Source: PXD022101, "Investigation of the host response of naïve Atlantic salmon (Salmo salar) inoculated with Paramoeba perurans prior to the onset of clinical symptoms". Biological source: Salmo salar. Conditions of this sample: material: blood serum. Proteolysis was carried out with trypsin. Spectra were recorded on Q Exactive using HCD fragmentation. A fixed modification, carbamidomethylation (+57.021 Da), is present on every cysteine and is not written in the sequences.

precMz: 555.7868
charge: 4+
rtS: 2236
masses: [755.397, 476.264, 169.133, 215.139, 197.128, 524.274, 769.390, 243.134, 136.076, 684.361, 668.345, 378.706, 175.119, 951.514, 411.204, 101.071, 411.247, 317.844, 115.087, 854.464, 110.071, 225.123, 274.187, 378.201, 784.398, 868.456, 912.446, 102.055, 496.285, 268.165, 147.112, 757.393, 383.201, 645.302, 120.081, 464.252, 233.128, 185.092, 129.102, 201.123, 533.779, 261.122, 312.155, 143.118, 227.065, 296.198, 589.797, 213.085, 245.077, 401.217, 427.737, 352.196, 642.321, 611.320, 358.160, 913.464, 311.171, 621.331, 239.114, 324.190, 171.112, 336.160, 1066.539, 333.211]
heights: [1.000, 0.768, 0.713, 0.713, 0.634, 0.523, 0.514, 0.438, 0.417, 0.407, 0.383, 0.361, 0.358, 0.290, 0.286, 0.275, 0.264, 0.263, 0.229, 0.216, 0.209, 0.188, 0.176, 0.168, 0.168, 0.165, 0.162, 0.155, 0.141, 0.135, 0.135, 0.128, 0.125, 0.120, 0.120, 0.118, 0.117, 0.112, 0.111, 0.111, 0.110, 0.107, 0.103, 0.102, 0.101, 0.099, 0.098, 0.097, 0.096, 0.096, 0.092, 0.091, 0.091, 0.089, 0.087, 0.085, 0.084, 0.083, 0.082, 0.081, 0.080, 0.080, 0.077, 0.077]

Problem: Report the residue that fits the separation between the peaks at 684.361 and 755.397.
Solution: Gap of 71.036 observed, consistent with residue mass 71.037 for alanine (A).

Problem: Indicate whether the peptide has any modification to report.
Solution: None.

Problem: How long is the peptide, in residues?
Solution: Number of residues: 19.

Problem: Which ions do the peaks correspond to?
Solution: [(101.071, "imm. Q"), (102.055, "imm. E"), (110.071, "imm. H"), (136.076, "imm. Y"), (143.118, "VA-CO internal"), (169.133, "PV-CO internal"), (171.112, "VA internal"), (175.119, "y1+"), (185.092, "DP-CO internal"), (197.128, "PV internal"), (213.085, "DP internal"), (215.139, "LE-CO internal"), (225.123, "LE-H2O internal"), (227.065, "ED-H2O internal"), (233.128, "PY-CO internal"), (239.114, "TH internal"), (243.134, "LE internal"), (245.077, "ED internal"), (261.122, "PY internal"), (268.165, "PVA internal"), (274.187, "y2+"), (311.171, "b6++"), (312.155, "DPV internal"), (317.844, "y8+++"), (352.196, "THI internal"), (358.160, "LED internal"), (378.201, "y6++"), (383.201, "a4+"), (411.204, "b4+"), (411.247, "y3+"), (427.737, "y7++"), (476.264, "y8++"), (533.779, "y9++"), (621.331, "b6+"), (684.361, "y5+"), (755.397, "y6+"), (784.398, "b7+"), (854.464, "y7+"), (912.446, "b8+"), (951.514, "y8+"), (1066.539, "y9+")]

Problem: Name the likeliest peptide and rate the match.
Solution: ATTHIPYQLEDPVACLHVR 99%

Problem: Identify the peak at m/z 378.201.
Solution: The signal at m/z 378.201 corresponds to y6++, namely the last 6 residues (ACLHVR), charge 2+.

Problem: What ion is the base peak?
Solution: The identity of the m/z 755.397 peak is y6+: the last 6 residues (ACLHVR), charge 1+.